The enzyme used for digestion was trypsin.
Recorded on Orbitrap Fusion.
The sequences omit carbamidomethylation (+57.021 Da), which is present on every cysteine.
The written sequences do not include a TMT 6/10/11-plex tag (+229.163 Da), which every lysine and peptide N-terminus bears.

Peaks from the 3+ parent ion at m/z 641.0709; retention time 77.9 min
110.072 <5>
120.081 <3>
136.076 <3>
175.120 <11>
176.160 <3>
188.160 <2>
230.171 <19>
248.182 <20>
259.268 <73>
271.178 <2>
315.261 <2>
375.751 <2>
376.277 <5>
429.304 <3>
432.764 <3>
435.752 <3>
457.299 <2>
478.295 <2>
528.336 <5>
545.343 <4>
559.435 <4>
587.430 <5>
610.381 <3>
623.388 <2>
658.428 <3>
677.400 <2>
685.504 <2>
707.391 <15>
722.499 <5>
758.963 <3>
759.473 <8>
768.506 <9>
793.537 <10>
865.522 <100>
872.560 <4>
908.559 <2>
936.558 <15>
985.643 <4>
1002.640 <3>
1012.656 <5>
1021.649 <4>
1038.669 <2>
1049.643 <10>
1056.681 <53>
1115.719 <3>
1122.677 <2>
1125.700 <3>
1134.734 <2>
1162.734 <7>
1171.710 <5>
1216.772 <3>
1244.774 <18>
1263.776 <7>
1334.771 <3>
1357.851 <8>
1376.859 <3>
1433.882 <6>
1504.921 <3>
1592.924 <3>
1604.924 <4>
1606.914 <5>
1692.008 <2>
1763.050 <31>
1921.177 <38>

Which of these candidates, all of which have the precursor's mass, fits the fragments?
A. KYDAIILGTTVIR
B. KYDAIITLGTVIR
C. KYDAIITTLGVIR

B fits best. b and y ion matches: 14 for A, 18 for B and 15 for C.

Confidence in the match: 0.90
Annotation: 175.12 y1; 545.34 y5; 658.43 y6; 759.47 y7; 872.56 y8; 985.64 y9; 1056.68 y10; 1171.71 y11; 1334.77 y12; 587.43 b1; 375.75 b2^2+; 865.52 b3; 936.56 b4; 1049.64 b5; 1162.73 b6; 1263.78 b7; 1376.86 b8; 1433.88 b9; 271.18 y2-NH3; 1038.67 y10-H2O; 623.39 b7-H2O^2+; 758.96 b10-H2O^2+; 559.44 a1; 722.50 a2; 908.56 a4; 1021.65 a5; 1134.73 a6; 136.08 Imm-Y; 230.17 intact tag